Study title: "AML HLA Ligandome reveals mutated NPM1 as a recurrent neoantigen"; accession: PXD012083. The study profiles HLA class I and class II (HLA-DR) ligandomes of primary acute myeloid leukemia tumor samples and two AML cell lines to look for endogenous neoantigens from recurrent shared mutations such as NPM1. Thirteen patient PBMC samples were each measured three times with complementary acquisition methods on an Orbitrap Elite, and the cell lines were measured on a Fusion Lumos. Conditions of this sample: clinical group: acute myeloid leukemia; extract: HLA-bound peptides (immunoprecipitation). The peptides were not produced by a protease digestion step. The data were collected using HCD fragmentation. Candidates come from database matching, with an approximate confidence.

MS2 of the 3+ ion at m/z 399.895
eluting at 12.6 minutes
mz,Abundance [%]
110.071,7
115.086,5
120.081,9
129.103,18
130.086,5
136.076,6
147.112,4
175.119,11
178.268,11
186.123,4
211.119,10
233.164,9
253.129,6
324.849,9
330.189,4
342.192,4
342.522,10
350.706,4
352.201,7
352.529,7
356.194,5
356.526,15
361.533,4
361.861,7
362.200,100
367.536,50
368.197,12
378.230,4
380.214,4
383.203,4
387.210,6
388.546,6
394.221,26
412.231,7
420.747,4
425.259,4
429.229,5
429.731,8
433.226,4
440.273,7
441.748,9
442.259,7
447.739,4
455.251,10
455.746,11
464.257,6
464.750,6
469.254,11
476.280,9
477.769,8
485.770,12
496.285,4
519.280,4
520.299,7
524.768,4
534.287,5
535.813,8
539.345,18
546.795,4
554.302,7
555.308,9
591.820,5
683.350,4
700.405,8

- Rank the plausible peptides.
  ARFQRNHRL
Confidence: 0.98

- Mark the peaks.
  425.259,y3
412.231,y6 2+
485.770,y7 2+
330.189,b5 2+
387.210,b6 2+
455.746,b7 2+
555.308,y8-NH3 2+
211.119,b2-NH3
394.221,precursor-NH3 3+
110.071,imm. H
120.081,imm. F

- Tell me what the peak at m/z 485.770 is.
  What appears at m/z 485.770 is y7 2+, namely the last 7 residues (FQRNHRL), charge 2+.

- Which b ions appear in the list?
  b5, b6 and b7.

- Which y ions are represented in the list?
  y3, y6 and y7.